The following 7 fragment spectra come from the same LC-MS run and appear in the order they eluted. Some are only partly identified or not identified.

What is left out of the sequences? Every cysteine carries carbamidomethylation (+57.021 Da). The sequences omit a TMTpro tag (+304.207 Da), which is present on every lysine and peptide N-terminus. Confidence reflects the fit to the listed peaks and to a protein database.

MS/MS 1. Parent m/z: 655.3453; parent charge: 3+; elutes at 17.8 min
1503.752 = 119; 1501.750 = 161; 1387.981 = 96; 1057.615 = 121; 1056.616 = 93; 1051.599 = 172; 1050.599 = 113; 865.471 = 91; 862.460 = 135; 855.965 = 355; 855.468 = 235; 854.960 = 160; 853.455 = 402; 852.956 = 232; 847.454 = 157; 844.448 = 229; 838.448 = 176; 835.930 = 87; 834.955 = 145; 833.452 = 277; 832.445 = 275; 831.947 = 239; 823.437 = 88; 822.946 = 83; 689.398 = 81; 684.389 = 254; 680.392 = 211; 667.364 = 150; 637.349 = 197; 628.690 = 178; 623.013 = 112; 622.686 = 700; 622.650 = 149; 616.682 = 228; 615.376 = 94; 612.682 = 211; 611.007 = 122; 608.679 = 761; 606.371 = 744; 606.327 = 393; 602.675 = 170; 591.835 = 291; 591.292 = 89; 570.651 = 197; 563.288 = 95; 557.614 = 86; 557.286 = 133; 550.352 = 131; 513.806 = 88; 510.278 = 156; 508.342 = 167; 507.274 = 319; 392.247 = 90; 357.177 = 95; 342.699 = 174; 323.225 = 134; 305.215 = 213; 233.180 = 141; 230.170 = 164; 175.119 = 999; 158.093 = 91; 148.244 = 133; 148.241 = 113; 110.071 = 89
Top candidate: SDSKSS(ph)PQAGRR
Match confidence: 85%
Also possible: SDSKS(ph)SPQAGRR, 5%
Modified residues: phosphorylation on S6
Precursor error: +0.4 ppm
Bonds covered: 5 of 11
From protein: F-actin-uncapping protein LRRC16A (CARMIL1, Q5VZK9)
Stretches of unproven order: S3-K4, S5-S6, P7-R11
Peak assignments (first sequence): y1-NH3 (158.093) | y1 (175.119) | whole tag (305.215) | y6++ (342.699) | b1 (392.247) | b2 (507.274) | internal PQAGR (510.278) | b4++ (513.806) | b6-H3PO4++ (591.835) | parent-H3PO4+++ (622.686) | y6-NH3 (667.364) | y10-H3PO4++ (680.392) | y6 (684.389)

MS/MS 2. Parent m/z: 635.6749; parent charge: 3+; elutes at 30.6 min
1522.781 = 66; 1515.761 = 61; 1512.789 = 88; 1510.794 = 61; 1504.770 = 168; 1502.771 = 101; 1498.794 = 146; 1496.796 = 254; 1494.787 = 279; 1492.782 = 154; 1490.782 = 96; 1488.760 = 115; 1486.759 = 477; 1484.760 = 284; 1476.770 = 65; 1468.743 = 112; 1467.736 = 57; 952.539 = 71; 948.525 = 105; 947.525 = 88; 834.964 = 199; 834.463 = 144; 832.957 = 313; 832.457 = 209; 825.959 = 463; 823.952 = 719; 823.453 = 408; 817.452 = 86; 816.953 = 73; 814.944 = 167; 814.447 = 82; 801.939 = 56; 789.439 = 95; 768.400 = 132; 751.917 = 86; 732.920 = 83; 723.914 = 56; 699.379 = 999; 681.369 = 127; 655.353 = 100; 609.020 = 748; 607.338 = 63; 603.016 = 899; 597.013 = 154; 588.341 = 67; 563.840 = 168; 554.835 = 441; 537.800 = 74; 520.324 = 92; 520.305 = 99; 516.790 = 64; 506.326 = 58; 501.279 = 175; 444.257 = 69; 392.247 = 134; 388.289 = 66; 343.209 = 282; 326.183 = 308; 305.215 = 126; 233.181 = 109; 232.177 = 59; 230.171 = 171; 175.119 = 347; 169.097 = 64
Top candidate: SQSKS(ph)PTGTPAR
Match confidence: 99%
Modified residues: phosphorylation on S5
Precursor error: +0.8 ppm
Bonds covered: 9 of 11
From protein: Transformer-2 protein homolog alpha (TRA2A, Q13595)
Stretches of unproven order: P6-T7, P10-A11
Peak assignments: y1 (175.119) | whole tag (305.215) | y3-NH3 (326.183) | y3 (343.209) | b1 (392.247) | y4 (444.257) | y5 (501.279) | b2 (520.305) | b4++ (520.324) | b5-H3PO4++ (554.835) | parent-H3PO4+++ (603.016) | b3 (607.338) | y7-H2O (681.369) | y7 (699.379) | b9-H3PO4++ (732.920) | y8-H3PO4 (768.400)

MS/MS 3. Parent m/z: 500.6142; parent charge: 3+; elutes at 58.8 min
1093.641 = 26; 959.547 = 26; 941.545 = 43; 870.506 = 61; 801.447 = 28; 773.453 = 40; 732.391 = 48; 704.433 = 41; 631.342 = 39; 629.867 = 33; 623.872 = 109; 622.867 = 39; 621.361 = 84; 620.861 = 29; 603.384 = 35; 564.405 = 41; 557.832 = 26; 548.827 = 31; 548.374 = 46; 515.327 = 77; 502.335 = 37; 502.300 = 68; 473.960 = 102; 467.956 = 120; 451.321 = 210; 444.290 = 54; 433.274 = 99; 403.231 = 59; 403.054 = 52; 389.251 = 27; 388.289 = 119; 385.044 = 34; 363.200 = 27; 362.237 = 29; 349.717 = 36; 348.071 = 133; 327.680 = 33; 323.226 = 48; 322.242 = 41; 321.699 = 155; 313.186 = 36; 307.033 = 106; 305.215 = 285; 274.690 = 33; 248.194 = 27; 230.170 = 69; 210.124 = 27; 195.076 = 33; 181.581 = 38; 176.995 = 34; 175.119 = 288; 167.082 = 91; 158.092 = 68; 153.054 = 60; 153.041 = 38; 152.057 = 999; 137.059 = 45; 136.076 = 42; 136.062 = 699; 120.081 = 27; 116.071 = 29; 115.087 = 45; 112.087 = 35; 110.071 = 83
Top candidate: RAPS(ph)TTLTLR
Match confidence: 99%
Modified residues: phosphorylation on S4
Precursor error: +1.0 ppm
Bonds covered: 5 of 9
From protein: SH3 and multiple ankyrin repeat domains protein 3 (SHANK3, Q9BYB0)
Stretches of unproven order: R1-S4, T8-L9
Peak assignments: immonium R-NH3 (112.087) | y1-NH3 (158.092) | y1 (175.119) | whole tag (305.215) | b4-H3PO4++ (349.717) | y3 (389.251) | parent-H3PO4+++ (467.956) | y4 (502.335) | b2-NH3 (515.327) | b8-H3PO4++ (557.832) | y5 (603.384) | y6 (704.433) | y7-H3PO4 (773.453) | y8-H3PO4 (870.506) | y9-H3PO4 (941.545)

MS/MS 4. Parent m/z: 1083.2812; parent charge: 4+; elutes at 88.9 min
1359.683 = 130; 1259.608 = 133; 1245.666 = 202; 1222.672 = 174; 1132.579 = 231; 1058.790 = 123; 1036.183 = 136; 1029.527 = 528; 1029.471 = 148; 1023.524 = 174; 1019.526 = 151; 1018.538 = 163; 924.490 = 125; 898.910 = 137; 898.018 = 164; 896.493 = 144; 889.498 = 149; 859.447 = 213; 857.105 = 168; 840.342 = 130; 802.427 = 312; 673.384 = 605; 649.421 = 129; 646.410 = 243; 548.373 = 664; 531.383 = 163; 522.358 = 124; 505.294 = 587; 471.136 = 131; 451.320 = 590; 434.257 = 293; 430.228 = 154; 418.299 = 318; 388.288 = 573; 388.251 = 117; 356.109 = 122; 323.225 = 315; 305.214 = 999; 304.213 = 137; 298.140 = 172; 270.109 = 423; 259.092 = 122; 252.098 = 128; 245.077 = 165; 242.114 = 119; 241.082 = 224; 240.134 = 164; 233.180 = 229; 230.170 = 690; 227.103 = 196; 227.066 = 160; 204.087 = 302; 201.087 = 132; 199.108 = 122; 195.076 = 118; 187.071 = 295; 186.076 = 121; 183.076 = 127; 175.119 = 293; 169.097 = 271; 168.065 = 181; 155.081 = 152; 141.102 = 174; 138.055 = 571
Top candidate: LLDENENLQEKEGGEAEESATDTTSET(ph)NKR
Match confidence: 30%
Also possible: LLDENENLQEKEGGEAEESATDTTS(ph)ETNKR, 30%; LLDENENLQEKEGGEAEESATDT(ph)TSETNKR, 15%; LLDENENLQEKEGGEAEESATDTT(ph)SETNKR, 15%
From protein: Phosphoprotein associated with glycosphingolipid-enriched microdomains 1 (PAG1, Q9NWQ8)
Peak assignments (first sequence): y1 (175.119) | y2++ (304.213) | whole tag (305.214) | b1 (418.299) | b2 (531.383) | b3 (646.410) | b5 (889.498) | b6 (1018.538) | parent-H3PO4++++ (1058.790) | b7 (1132.579) | y8-H3PO4 (1222.672) | b8 (1245.666)

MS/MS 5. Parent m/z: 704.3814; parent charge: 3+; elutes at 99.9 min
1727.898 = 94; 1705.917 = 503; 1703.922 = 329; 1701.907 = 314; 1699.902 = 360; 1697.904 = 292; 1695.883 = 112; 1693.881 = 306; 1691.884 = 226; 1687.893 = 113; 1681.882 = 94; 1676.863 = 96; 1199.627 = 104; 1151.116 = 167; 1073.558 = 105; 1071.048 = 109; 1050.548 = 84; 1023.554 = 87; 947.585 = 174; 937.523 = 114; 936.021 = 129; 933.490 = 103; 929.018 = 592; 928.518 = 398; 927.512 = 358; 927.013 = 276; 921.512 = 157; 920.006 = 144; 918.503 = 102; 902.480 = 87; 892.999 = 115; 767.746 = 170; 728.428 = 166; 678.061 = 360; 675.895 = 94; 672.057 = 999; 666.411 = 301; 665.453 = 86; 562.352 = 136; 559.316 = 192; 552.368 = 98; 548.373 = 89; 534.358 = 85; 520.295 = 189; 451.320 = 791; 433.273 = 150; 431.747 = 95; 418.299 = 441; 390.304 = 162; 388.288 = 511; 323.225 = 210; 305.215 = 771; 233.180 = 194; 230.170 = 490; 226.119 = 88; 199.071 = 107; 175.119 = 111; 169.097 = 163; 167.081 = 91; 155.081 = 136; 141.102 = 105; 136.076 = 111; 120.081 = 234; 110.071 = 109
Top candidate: QGS(ph)FRGFPALSQK
Match confidence: 90%
Modified residues: phosphorylation on S3
Precursor error: +0.1 ppm
Bonds covered: 4 of 12
Stretches of unproven order: G2-F7, P8-L10, S11-Q12
Peak assignments: immonium F (120.081) | whole tag (305.215) | b5-H3PO4++ (431.747) | b1 (433.273) | y1 (451.320) | b3-H3PO4 (559.316) | y2-NH3 (562.352) | y3 (666.411) | y6 (947.585)

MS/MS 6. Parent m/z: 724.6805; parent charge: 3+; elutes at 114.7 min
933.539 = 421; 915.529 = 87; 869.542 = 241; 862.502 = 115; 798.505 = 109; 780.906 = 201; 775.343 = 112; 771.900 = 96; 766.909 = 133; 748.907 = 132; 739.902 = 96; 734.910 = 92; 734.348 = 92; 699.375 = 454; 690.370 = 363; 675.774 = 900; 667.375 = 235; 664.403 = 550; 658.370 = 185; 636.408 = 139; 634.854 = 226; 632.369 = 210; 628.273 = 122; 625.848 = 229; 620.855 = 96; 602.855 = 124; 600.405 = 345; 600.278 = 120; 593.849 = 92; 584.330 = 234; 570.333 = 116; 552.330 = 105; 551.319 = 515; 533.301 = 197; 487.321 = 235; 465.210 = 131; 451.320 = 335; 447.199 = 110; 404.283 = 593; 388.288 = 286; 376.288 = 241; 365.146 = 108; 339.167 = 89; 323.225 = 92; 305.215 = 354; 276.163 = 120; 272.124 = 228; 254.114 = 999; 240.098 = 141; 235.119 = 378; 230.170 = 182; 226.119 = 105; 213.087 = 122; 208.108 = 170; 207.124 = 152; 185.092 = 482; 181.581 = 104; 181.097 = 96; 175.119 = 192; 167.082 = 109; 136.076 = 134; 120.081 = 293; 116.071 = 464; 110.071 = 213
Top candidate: VM(ox)IPTAPHTEYIESS(ph)P
Match confidence: 90%
Also possible: VM(ox)IPTAPHTEYIES(ph)SP, 5%
Modified residues: oxidation on M2 and phosphorylation on S15
Precursor error: +0.7 ppm
Bonds covered: 10 of 15
From protein: Microtubule-associated protein 6 (MAP6, Q96JE9)
Stretches of unproven order: P4-T5, P7-H8, I12-S15
Peak assignments (first sequence): immonium H (110.071) | y1 (116.071) | immonium Y (136.076) | y2-H3PO4 (185.092) | internal PH-CO (207.124) | internal PH (235.119) | y3-H3PO4 (272.124) | whole tag (305.215) | a1 (376.288) | b1 (404.283) | internal PHTE (465.210) | b2-CH4SO (487.321) | b2 (551.319) | b8++ (584.330) | b3-CH4SO (600.405) | b9-H2O++ (625.848) | internal PHTEY (628.273) | b9++ (634.854) | a3 (636.408) | b3 (664.403) | b10-H2O++ (690.370) | b10++ (699.375) | b11-H2O++ (771.900) | b11++ (780.906) | b5-CH4SO (798.505) | b5 (862.502) | b6-CH4SO (869.542) | b6-H2O (915.529) | b6 (933.539)

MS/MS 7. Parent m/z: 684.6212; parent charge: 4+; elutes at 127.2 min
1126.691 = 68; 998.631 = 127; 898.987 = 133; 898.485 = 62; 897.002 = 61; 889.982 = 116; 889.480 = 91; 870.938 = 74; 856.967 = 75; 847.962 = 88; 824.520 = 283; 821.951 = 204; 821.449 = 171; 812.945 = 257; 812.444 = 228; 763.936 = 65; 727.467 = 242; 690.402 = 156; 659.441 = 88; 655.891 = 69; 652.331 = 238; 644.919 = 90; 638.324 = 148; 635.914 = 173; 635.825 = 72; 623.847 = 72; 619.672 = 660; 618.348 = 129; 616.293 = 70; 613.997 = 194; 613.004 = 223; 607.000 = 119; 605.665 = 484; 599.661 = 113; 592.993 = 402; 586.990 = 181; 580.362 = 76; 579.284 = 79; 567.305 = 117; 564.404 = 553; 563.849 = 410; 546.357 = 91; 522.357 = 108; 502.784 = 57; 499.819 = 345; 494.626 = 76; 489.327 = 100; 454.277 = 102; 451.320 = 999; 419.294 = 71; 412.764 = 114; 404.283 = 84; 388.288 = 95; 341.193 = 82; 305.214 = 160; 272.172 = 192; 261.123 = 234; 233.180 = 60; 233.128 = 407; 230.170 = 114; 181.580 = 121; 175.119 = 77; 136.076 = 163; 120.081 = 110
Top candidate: VIRPLDQPSS(ph)FDATPYIK
Match confidence: 90%
Also possible: VIRPLDQPS(ph)SFDATPYIK, 10%
Modified residues: phosphorylation on S10
Precursor error: -1.3 ppm
Bonds covered: 8 of 17
From protein: Cullin-associated NEDD8-dissociated protein 1 (CAND1, Q86VP6)
Stretches of unproven order: I2-D6, P8-S9, S10-T14
Peak assignments (first sequence): immonium F (120.081) | immonium Y (136.076) | whole tag (305.214) | b1 (404.283) | y4++ (412.764) | y1 (451.320) | y5-H2O++ (454.277) | b6++ (499.819) | b7++ (563.849) | y2 (564.404) | b9++ (655.891) | b10-H3PO4++ (690.402) | y3 (727.467) | b11-H3PO4++ (763.936) | b12-H3PO4++ (821.449) | b12-H3PO4++ isotope (821.951) | y4 (824.520) | b13-H3PO4++ (856.967) | b6 (998.631) | b7 (1126.691)

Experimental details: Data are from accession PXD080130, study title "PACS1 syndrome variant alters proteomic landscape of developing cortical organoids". Species sampled: Homo sapiens. Conditions of this sample: material: cortical organoids. Proteolytic enzyme: trypsin. MS/MS on Orbitrap Fusion Lumos, fragmentation by HCD.